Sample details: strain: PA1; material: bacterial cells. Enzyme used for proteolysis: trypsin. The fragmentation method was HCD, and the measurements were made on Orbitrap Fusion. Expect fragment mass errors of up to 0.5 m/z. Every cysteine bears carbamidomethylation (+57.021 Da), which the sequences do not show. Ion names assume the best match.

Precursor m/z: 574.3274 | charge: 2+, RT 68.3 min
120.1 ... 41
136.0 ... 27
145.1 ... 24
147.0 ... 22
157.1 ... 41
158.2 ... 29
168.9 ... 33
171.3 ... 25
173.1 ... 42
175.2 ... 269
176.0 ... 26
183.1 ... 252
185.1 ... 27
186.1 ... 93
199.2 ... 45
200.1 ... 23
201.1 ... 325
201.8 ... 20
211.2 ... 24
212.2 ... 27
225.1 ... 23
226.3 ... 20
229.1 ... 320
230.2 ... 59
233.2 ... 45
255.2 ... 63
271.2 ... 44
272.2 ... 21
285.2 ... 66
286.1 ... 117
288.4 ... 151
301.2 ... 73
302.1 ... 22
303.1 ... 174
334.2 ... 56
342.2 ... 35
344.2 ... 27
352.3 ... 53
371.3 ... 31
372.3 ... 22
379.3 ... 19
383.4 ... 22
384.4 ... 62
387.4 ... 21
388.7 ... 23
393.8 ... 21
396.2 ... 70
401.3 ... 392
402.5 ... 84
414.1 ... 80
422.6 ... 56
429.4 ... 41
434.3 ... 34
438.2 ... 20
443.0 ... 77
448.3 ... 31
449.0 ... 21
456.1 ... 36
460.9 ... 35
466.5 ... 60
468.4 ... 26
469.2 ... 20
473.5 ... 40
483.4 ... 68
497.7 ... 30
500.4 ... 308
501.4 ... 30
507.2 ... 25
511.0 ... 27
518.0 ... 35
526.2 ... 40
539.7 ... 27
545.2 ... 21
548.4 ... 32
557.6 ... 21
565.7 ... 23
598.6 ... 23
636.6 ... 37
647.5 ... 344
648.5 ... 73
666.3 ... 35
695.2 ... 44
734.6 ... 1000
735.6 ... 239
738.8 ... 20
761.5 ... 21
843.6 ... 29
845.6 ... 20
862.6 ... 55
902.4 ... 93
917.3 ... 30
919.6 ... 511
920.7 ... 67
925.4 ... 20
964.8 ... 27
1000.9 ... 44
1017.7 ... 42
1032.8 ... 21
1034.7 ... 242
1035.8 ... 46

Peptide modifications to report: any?
No, nothing to report.

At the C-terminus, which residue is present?
R, that is, arginine.

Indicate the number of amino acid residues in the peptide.
It has 10 residues.

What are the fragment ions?
y1 +R	175.2
y2 +I	288.4
y3 +L	401.3
y4 +V	500.4
y5 +F	647.5
y6 +S	734.6
y7 +Q	862.6
y8 +G	919.6
y9 +D	1034.7
b2 +LD	229.1
b3 +G	286.1
b4 +Q	414.1
y3-H2O	383.4
y3-NH3	384.4
y7-NH3	845.6
y8-NH3	902.4
b2-H2O	211.2
b4-H2O	396.2
a2	201.1
immonium F	120.1
y3 M+1	402.5
y6 M+1	735.6
y8 M+1	920.7
y9 M+1	1035.8

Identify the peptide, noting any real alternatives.
LDGQSFVLIR - firm, 99%